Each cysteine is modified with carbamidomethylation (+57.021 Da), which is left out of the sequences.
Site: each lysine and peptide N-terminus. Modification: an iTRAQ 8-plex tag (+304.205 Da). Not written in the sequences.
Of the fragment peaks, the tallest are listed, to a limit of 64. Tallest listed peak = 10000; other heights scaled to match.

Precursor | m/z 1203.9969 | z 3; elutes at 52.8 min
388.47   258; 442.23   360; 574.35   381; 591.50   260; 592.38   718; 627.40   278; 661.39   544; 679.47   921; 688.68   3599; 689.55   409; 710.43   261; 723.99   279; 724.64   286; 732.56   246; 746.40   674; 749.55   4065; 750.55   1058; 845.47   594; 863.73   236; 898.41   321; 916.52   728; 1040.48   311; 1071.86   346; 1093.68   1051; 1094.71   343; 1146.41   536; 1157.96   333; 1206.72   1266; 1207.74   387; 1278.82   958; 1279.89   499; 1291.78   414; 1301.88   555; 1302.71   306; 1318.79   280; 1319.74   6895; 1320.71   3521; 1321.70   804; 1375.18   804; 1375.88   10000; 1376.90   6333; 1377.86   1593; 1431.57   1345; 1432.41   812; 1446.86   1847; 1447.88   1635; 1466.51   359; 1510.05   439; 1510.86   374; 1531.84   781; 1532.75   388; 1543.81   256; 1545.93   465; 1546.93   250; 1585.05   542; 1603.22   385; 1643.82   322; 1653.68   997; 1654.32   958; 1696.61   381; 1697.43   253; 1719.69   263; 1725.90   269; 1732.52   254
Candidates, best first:
  TSVSPSTELLPDSTSEEVAPPKPPLPGIR [high]
PTMs: only the fixed ones; Chemical formula: C146[13C]14H265N39[15N]2O52; Monoisotopic mass: 3608.9763 Da; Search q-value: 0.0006; Neutral mass: 3608.969 Da; Residues the ladder does not order: T1-V3, P5-E8, P11-D12, S13-E17, P23-L25, P26-R29
Fragment matches:
388.47   258 "?"; 442.23   360 "y4"; 574.35   381 "b3-18"; 591.50   260 "y8^2"; 592.38   718 "b3"; 627.40   278 "?"; 661.39   544 "b4-18"; 679.47   921 "b4"; 688.68   3599 "y10^2"; 689.55   409 "?"; 710.43   261 "?"; 723.99   279 "y11^2"; 724.64   286 "?"; 732.56   246 "y7-17"; 746.40   674 "?"; 749.55   4065 "y7"; 750.55   1058 "y7+i"; 845.47   594 "b6-18"; 863.73   236 "?"; 898.41   321 "?"; 916.52   728 "?"; 1040.48   311 "?"; 1071.86   346 "?"; 1093.68   1051 "b8"; 1094.71   343 "b8+i"; 1146.41   536 "y19^2"; 1157.96   333 "?"; 1206.72   1266 "b9"; 1207.74   387 "b9+i"; 1278.82   958 "y9"; 1279.89   499 "y9+i"; 1291.78   414 "a10"; 1301.88   555 "?"; 1302.71   306 "?"; 1318.79   280 "?"; 1319.74   6895 "b10"; 1320.71   3521 "b10+i"; 1321.70   804 "?"; 1375.18   804 "?"; 1375.88   10000 "y10"; 1376.90   6333 "y10+i"; 1377.86   1593 "?"; 1431.57   1345 "b22^2"; 1432.41   812 "?"; 1446.86   1847 "y11"; 1447.88   1635 "y11+i"; 1466.51   359 "y25^2"; 1510.05   439 "y26^2"; 1510.86   374 "?"; 1531.84   781 "b12"; 1532.75   388 "b12+i"; 1543.81   256 "?"; 1545.93   465 "y12"; 1546.93   250 "y12+i"; 1585.05   542 "b25^2"; 1603.22   385 "?"; 1643.82   322 "?"; 1653.68   997 "b27-17^2"; 1654.32   958 "?"; 1696.61   381 "?"; 1697.43   253 "?"; 1719.69   263 "?"; 1725.90   269 "?"; 1732.52   254 "?"

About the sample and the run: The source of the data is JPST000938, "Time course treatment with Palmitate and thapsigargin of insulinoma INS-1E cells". Organism(s): Rattus rattus. Proteins were subjected to digestion with trypsin. The instrument in this experiment was LTQ Orbitrap Velos; ions were fragmented by CID. Fragments were measured at unit resolution, so match them within 0.5 m/z.